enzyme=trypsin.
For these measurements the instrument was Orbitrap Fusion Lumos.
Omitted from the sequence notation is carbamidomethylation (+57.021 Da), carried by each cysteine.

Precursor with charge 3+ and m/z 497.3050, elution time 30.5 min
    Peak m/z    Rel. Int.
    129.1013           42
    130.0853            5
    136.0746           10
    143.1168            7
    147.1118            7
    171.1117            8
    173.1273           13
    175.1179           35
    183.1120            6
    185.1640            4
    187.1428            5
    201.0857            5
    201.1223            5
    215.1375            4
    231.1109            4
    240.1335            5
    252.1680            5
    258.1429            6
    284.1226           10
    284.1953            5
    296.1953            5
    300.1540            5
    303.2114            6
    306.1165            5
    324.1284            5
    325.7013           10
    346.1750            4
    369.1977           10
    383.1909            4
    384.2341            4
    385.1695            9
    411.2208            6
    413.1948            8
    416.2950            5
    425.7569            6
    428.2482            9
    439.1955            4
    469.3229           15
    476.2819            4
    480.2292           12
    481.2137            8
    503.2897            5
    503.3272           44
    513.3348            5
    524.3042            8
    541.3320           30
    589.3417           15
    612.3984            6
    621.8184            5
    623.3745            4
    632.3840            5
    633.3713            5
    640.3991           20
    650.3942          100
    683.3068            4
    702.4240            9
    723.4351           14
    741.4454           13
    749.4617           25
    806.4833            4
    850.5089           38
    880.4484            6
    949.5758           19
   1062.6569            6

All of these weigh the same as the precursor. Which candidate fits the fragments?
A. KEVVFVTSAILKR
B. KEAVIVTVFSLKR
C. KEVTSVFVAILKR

(B)
Counting the matched b and y ions gives 5 for A, 17 for B and 4 for C.

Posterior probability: 0.99
Fragment annotation: {"internal-AV-CO": 143.1168, "internal-AV": 171.1117, "internal-VT-CO": 173.1273, "y1": 175.1179, "internal-VT-H2O": 183.1120, "internal-EA": 201.0857, "internal-VT": 201.1223, "b2-H2O": 240.1335, "y4^2": 252.1680, "b2": 258.1429, "internal-AVI": 284.1953, "internal-EAV": 300.1540, "y2": 303.2114, "y5^2": 325.7013, "b4-NH3": 411.2208, "y3": 416.2950, "y7^2": 425.7569, "b4": 428.2482, "internal-FSLK": 476.2819, "y4": 503.3272, "a5": 513.3348, "b5-NH3": 524.3042, "b5": 541.3320, "b6-NH3": 623.3745, "y5-H2O": 632.3840, "y5-NH3": 633.3713, "b6": 640.3991, "y5": 650.3942, "b7-H2O": 723.4351, "b7": 741.4454, "y6": 749.4617, "y7": 850.5089, "y8": 949.5758, "y9": 1062.6569}